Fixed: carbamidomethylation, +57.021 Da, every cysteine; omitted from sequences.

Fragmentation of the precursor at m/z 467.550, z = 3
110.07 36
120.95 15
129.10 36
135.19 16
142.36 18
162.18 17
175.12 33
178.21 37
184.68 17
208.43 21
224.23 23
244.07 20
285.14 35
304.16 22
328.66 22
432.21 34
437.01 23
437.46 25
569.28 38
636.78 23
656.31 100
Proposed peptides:
1. KGGNCDLSHQER [firm]
Monoisotopic mass: 1399.6263 Da
Matched intensity: 56%
Bonds covered: 6 of 11
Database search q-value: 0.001
Peaks accounted for:
110.07 36 imm. H
120.95 15 ?
129.10 36 ?
135.19 16 ?
142.36 18 ?
162.18 17 ?
175.12 33 y1
178.21 37 ?
184.68 17 ?
208.43 21 ?
224.23 23 ?
244.07 20 ?
285.14 35 y4(2+)
304.16 22 y2
328.66 22 y5(2+)
432.21 34 y3
437.01 23 ?
437.46 25 ?
569.28 38 y4
636.78 23 y11(2+)
656.31 100 y5

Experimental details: The sample was digested using trypsin. Spectra from Orbitrap Fusion Lumos.